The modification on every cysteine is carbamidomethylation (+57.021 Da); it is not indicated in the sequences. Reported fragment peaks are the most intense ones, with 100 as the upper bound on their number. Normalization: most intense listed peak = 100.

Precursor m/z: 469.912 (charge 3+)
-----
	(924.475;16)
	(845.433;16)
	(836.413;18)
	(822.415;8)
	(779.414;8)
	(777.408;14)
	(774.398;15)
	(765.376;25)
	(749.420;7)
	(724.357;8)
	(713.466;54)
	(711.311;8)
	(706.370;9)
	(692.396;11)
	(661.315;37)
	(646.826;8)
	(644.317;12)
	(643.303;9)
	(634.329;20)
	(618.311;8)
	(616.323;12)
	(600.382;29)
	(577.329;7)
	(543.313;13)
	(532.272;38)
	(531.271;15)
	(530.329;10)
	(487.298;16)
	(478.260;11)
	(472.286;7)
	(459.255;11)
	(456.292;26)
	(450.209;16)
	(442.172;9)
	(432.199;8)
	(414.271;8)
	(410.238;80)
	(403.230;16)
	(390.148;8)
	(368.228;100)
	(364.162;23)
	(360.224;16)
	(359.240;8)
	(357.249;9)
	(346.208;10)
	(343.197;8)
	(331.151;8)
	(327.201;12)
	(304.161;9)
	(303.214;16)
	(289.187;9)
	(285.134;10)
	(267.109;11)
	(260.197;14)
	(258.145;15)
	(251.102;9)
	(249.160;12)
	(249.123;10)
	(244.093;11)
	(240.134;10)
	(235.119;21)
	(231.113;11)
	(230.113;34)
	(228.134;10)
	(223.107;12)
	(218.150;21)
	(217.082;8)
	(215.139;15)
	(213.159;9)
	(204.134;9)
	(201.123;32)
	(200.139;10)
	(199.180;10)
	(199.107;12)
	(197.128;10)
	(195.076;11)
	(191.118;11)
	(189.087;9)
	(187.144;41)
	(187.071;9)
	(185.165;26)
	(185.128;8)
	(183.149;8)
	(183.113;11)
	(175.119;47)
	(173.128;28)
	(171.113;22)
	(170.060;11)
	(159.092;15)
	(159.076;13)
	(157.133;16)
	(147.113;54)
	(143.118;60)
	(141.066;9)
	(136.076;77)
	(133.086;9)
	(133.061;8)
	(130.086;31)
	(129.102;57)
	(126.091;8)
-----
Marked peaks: 175.119 (y1 +R), 304.161 (y2 +E), 403.230 (y3 +V), 532.272 (y4 +E), 661.315 (y5 +E), 774.398 (y6 +L), 845.433 (y7 +A), 235.119 (b2 +HP), 450.209 (b4 +NT), 634.329 (b6 +IA), 643.303 (y5-18), 331.151 (b3-18), 432.199 (b4-18), 616.323 (b6-18)
Best match: HPNTIALEEVER
Confidence: 99%
Formula: C60H98N18O21
Theoretical neutral mass: 1406.7154 Da
Backbone bonds with an ion: 9 of 11
Neutral mass: 1406.714 Da
Order not shown by the fragments: H1-P2, N3-T4

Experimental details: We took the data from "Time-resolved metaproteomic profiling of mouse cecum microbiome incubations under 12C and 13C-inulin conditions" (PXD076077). Cecal microbial cells incubated anaerobically at 37 °C in 10-fold diluted Gifu medium with 4 g/l inulin or U-13C-inulin; proteins trypsin-digested; label-free DDA LC-MS/MS on Orbitrap Fusion. Proteins were cut into peptides with trypsin. Which instrument and fragmentation? Orbitrap Fusion and HCD.